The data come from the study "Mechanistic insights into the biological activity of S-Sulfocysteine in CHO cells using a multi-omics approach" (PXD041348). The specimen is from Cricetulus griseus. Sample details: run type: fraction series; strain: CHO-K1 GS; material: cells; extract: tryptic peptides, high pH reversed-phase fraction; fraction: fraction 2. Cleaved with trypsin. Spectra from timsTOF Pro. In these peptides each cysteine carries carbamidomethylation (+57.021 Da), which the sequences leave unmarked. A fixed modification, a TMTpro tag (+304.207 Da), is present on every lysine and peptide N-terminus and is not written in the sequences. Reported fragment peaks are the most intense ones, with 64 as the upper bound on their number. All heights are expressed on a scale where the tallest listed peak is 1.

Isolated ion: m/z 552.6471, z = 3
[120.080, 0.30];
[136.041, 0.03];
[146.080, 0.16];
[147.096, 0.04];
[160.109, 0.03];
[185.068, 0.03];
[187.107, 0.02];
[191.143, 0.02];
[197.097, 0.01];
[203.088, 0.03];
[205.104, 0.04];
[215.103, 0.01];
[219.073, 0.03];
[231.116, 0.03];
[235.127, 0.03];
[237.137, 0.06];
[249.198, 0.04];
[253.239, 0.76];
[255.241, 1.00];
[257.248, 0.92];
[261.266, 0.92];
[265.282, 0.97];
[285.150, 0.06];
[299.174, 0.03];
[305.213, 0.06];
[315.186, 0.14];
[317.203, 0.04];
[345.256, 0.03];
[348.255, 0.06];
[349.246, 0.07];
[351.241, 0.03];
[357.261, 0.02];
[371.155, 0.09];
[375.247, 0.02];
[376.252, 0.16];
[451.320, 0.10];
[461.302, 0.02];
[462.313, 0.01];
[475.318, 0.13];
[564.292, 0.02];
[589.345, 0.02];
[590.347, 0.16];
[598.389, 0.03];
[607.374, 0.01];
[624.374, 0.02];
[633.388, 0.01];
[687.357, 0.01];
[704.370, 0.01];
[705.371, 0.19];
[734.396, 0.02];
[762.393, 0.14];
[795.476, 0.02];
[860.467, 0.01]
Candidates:
  AVDDGVNT(-18.01)FK [0.85]
Modifications: dehydration on T8
Elemental formula: C62[13C]14H120N14[15N]4O22
Precursor mass error: +1.1 ppm
Bonds covered: 8 of 9
Neutral mass: 1654.919 Da
Residues whose order the peaks leave open: N7-T8
Peaks accounted for: Imm-F 120.080; cleaved tag 305.213; a1 348.255; b1 376.252; y1 451.320; b2 475.318; b3 590.347; y2 598.389; b4-H2O 687.357; b4 705.371; a5 734.396; b5 762.393; y4 795.476